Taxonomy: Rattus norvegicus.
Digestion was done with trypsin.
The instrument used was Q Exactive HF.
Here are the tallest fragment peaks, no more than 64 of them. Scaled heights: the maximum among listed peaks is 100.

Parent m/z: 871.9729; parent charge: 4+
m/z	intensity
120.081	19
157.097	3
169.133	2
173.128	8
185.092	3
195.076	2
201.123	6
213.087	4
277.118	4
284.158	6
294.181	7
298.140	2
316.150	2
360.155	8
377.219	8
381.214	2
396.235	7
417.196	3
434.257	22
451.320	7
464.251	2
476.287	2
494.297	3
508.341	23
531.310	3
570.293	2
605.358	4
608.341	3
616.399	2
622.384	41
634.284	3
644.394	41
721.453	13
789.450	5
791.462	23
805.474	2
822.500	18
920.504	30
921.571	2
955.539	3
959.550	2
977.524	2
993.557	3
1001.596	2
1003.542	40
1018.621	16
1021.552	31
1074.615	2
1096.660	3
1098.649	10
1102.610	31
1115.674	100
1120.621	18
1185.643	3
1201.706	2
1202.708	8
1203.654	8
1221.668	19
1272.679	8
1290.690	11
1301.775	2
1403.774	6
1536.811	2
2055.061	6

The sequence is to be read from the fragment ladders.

For precursor m/z 871.9729 and charge 4+: neutral mass 3483.862 Da.

y series, read from the C-terminus, beginning at water plus a proton (19.018):
y1 451.320: +432.302 = K(+304.21)
y2 508.341: +57.021 = G
y3 622.384: +114.043 = N
y4 721.453: +99.069 = V
y5 822.500: +101.047 = T
y6 921.571: +99.071 = V
y7 1018.621: +97.050 = P
y8 1115.674: +97.053 = P
y9 1202.708: +87.034 = S
y10 1301.775: +99.067 = V
Beyond the last y ion, up to the whole peptide (MH+): 2183.09 = unidentified residues

b series, N-terminal end first, starting from the mass of a proton (1.007):
b1 434.257: +433.250 = E with the terminal +304.21
b2 531.310: +97.053 = P
b3 644.394: +113.084 = L/I
b4 791.462: +147.068 = F
b5 920.504: +129.042 = E
b6 1021.552: +101.048 = T
b7 1120.621: +99.069 = V
b8 1221.668: +101.047 = T
b? 1536.811: +315.143 = unidentified residues
b? 2055.061: +518.250 = unidentified residues

The complement of y 1301.775 lies 129.04 from b 2055.061: E

From these steps alone: [TMTpro]-EPLFETVT<gap 315.143><gap 518.250>EVSPPVTVNGK[TMTpro]. Leu and Ile weigh the same, so both are written L.

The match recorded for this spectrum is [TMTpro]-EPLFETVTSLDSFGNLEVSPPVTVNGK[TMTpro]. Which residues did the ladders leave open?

315.143: SLD, 315.143 by calculation
518.250: SFGNL, 518.249 by calculation
Whole peptide: calculated 3483.863 Da, measured 3483.862.

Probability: 0.99
Matched peaks:
* 451.320 = y1 +K[TMTpro]
* 508.341 = y2 +G
* 622.384 = y3 +N
* 721.453 = y4 +V
* 822.500 = y5 +T
* 921.571 = y6 +V
* 1018.621 = y7 +P
* 1115.674 = y8 +P
* 1202.708 = y9 +S
* 1301.775 = y10 +V
* 434.257 = b1 +[TMTpro]-E
* 531.310 = b2 +P
* 644.394 = b3 +L
* 791.462 = b4 +F
* 920.504 = b5 +E
* 1021.552 = b6 +T
* 1120.621 = b7 +V
* 1221.668 = b8 +T
* 1536.811 = b11 +SLD
* 2055.061 = b16
* 605.358 = y3-NH3
* 805.474 = y5-NH3
* 1001.596 = y7-NH3
* 1098.649 = y8-NH3
* 1003.542 = b6-H2O
* 1102.610 = b7-H2O
* 1203.654 = b8-H2O
* 1290.690 = b9-H2O
* 1403.774 = b10-H2O
* 616.399 = a3
* 993.557 = a6
* 157.097 = int SP-CO
* 173.128 = int TV-CO
* 185.092 = int SP
* 201.123 = int TV
* 277.118 = int FE
* 294.181 = int PPV
* 298.140 = int SLD-H2O
* 316.150 = int SLD
* 381.214 = int VSPP
* 417.196 = int TSLD
* 494.297 = int PPVTV
* 608.341 = int PPVTVN
* 120.081 = imm(F)